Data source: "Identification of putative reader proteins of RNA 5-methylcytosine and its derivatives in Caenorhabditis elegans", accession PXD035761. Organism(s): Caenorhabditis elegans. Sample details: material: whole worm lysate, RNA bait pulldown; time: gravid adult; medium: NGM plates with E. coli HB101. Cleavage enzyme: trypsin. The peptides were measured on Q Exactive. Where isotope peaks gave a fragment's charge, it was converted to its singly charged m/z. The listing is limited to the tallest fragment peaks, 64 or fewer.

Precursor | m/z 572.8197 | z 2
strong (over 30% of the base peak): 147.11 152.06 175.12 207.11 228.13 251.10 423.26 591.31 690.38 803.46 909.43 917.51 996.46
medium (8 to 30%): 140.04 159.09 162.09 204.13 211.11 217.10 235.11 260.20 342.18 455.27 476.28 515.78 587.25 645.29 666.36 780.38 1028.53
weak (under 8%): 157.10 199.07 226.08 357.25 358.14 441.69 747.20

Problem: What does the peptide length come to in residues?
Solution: It contains 10 residues.

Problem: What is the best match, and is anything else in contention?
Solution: {"VQNLVDLTSR": 0.99}

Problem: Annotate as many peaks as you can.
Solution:
mz,ion
175.12,y1
211.11,b2-NH3
228.13,b2
342.18,b3
455.27,b4
476.28,y4
591.31,y5
690.38,y6
803.46,y7
917.51,y8
1028.53,y9-NH3

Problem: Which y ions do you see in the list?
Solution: y1, y4, y5, y6, y7 and y8.

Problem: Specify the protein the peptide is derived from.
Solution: Probable dolichyl-diphosphooligosaccharide--protein glycosyltransferase subunit 3 (ZK686.3, P34669), residues 27 to 36.

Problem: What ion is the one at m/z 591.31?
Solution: The signal at m/z 591.31 is annotated y5: the last 5 residues (DLTSR), charge 1+.

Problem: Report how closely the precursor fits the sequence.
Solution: Computed m/z 572.8197, giving +0.1 ppm error.